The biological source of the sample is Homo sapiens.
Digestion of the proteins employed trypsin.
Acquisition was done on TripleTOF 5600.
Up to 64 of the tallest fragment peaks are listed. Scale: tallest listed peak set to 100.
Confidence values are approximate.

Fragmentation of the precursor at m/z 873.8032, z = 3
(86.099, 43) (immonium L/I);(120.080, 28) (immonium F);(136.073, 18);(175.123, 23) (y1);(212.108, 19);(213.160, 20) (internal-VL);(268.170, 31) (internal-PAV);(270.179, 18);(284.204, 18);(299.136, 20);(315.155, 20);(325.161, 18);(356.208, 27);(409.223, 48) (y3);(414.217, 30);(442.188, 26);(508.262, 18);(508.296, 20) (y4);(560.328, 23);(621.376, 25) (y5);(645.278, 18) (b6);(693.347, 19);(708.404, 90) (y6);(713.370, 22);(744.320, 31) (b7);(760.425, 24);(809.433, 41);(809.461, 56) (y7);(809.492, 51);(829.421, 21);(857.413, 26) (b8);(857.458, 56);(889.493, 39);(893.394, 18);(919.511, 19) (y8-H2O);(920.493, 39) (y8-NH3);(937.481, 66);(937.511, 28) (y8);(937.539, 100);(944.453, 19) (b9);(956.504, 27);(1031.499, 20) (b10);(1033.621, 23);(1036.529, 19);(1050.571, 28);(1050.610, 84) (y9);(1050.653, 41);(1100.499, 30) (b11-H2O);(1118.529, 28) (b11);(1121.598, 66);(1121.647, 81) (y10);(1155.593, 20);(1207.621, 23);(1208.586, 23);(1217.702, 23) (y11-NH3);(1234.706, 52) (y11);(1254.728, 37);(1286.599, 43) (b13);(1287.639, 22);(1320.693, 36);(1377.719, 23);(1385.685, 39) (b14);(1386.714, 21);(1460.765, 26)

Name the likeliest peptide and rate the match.
GLGQEC[Carbamidomethyl]VLSSSPAVLALQTSLVFSR
Est. probability: 99%

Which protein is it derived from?
DNA-dependent protein kinase catalytic subunit (PRKDC, P78527), residues 37 to 61.

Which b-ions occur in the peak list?
b6, b7, b8, b9, b10, b11, b13 and b14.